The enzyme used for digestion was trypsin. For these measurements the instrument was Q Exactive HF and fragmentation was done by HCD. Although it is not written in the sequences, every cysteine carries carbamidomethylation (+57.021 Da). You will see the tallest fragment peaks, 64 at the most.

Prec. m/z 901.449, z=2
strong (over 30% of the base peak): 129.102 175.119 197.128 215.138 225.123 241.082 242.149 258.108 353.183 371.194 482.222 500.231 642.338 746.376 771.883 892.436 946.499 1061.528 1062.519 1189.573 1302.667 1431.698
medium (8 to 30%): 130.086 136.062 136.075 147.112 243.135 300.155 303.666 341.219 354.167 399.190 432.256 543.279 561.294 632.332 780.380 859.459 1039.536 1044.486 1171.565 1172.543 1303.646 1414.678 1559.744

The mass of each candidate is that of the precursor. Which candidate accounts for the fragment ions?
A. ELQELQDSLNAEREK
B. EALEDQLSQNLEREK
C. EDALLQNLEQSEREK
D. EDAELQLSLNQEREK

Choice A, ELQELQDSLNAEREK. Match counts for b and y ions: 16 for A, 3 for B, 3 for C and 3 for D.

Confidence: 99%
Peak assignments:
147.112 → y1
432.256 → y3
561.294 → y4
632.332 → y5
746.376 → y6
859.459 → y7
946.499 → y8
1061.528 → y9
1189.573 → y10
1302.667 → y11
1431.698 → y12
1559.744 → y13
780.380 → y13 2+
243.135 → b2
371.194 → b3
500.231 → b4
129.102 → y1-H2O
130.086 → y1-NH3
543.279 → y4-H2O
1044.486 → y9-NH3
1171.565 → y10-H2O
1172.543 → y10-NH3
1414.678 → y12-NH3
771.883 → y13-NH3 2+
225.123 → b2-H2O
353.183 → b3-H2O
354.167 → b3-NH3
482.222 → b4-H2O
215.138 → a2
892.436 → precursor-H2O 2+
242.149 → int. LQ
258.108 → int. QE